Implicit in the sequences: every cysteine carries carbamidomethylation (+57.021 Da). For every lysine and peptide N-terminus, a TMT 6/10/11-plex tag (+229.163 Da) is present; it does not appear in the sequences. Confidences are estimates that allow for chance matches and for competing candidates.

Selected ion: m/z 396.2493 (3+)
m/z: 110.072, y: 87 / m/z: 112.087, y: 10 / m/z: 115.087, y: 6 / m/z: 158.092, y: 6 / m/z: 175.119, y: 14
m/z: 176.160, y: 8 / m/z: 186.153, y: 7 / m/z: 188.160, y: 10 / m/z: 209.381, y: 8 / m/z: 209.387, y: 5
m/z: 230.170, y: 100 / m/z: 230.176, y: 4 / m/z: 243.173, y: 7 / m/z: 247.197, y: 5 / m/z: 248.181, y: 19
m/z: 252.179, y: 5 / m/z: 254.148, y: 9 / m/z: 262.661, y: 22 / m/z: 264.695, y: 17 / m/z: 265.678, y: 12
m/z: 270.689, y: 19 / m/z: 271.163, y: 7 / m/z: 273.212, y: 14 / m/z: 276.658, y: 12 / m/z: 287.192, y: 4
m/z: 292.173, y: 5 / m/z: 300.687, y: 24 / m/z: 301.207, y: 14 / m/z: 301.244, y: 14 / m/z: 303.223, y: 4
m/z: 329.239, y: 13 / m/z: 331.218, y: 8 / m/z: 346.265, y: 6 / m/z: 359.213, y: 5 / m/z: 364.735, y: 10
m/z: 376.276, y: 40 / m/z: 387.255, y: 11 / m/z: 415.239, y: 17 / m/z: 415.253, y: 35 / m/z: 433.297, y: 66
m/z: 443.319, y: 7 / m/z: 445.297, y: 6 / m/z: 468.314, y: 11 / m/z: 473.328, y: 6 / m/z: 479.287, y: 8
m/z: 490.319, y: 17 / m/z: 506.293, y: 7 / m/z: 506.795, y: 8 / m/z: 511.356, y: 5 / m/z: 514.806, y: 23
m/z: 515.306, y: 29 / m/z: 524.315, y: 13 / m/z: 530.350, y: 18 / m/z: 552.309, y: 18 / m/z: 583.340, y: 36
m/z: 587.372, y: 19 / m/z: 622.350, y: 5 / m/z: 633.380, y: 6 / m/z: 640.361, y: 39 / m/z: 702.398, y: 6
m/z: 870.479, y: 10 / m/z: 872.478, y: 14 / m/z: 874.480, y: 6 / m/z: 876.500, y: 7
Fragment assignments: 112.087 = immonium R-NH3, 230.170 = tag ion, 243.173 = b2 2+, 265.678 = y3 2+, 292.173 = b3-NH3 2+, 300.687 = b3 2+, 301.244 = a1, 329.239 = b1, 376.276 = y1, 433.297 = y2, 468.314 = b2-NH3, 530.350 = y3, 583.340 = b3-NH3, 587.372 = y4, 640.361 = b4-NH3, 702.398 = y5
Peptide: VRDGPGK
Certainty: 99%
Modified residues: only the fixed ones; Molecular formula: C46[13C]8H93N13[15N]2O14; Precursor error: +2.1 ppm; Share of listed intensity explained: 41%; Bond coverage: 6 of 6

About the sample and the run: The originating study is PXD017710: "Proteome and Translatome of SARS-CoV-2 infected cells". Sampled organism(s): Homo sapiens. Experimental condition: run type: fraction series; material: cells; fraction: 5. Proteins were digested with trypsin. Spectra were recorded on Q Exactive HF using HCD fragmentation.